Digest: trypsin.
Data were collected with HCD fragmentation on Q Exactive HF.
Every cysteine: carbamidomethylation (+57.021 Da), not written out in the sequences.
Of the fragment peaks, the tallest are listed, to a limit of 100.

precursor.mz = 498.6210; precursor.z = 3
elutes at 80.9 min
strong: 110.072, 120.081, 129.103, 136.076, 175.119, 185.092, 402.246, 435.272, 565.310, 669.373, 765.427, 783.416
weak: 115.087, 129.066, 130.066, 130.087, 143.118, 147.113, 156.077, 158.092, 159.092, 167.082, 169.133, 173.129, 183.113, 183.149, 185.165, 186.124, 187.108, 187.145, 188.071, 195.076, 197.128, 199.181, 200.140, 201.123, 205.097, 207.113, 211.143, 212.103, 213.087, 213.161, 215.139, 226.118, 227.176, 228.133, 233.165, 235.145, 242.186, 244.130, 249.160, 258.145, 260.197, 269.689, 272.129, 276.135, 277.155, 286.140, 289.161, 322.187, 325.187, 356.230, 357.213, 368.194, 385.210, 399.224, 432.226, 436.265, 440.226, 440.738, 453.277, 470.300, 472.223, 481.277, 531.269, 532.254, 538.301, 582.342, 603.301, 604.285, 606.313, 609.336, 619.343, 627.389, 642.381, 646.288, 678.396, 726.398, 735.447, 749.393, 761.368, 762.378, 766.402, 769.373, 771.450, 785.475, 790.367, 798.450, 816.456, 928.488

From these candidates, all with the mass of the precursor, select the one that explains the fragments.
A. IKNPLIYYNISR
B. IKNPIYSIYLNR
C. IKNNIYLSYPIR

B, that is, IKNPIYSIYLNR.

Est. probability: 0.99
Fragment assignments: [(136.076, "imm. Y"), (158.092, "y1-NH3"), (175.119, "y1"), (242.186, "b2"), (289.161, "y2"), (325.187, "internal NPI"), (356.230, "b3"), (402.246, "y3"), (435.272, "b4-H2O"), (538.301, "b9-NH3^2+"), (565.310, "y4"), (678.396, "y5"), (765.427, "y6"), (798.450, "b7-H2O"), (816.456, "b7"), (928.488, "y7")]